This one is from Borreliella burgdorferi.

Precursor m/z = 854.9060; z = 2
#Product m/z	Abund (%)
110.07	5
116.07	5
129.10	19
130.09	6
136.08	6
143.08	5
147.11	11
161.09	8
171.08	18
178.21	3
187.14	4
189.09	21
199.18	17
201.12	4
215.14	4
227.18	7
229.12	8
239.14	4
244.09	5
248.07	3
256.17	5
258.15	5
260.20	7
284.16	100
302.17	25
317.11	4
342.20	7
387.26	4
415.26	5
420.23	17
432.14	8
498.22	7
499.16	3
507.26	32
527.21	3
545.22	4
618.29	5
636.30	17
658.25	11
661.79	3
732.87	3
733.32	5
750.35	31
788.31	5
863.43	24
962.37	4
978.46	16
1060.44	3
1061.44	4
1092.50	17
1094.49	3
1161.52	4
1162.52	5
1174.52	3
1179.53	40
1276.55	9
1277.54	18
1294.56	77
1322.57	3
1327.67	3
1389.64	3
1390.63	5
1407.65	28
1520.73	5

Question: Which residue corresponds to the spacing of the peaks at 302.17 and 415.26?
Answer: Observed difference: 113.09. Matching residue: leucine or isoleucine (L/I). Residue mass: 113.08.

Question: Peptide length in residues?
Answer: A total of 15 residues.

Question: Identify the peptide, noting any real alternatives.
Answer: STLIDSNDLNESC[Carbamidomethyl]LK, probability 99%

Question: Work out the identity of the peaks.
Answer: 129.10: y1-H2O; 130.09: y1-NH3; 147.11: y1; 161.09: a2; 171.08: b2-H2O; 187.14: internal-TL-CO; 189.09: b2; 199.18: internal-LI-CO; 201.12: internal-ID-CO; 215.14: internal-TL; 227.18: internal-LI; 229.12: internal-ID; 244.09: internal-NE; 248.07: internal-SC[Carbamidomethyl]; 260.20: y2; 284.16: b3-H2O; 302.17: b3; 317.11: internal-DSN; 342.20: internal-LID; 387.26: a4; 415.26: b4; 420.23: y3; 432.14: internal-DSND; 507.26: y4; 618.29: y5-H2O; 636.30: y5; 733.32: y6-NH3; 750.35: y6; 863.43: y7; 978.46: y8; 1092.50: y9; 1161.52: y10-H2O; 1162.52: y10-NH3; 1179.53: y10; 1276.55: y11-H2O; 1277.54: y11-NH3; 1294.56: y11; 1389.64: y12-H2O; 1390.63: y12-NH3; 1407.65: y12; 1520.73: y13

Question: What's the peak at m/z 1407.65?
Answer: m/z 1407.65 is labelled y12, which refers to the last 12 residues (IDSNDLNESCLK), charge 1+.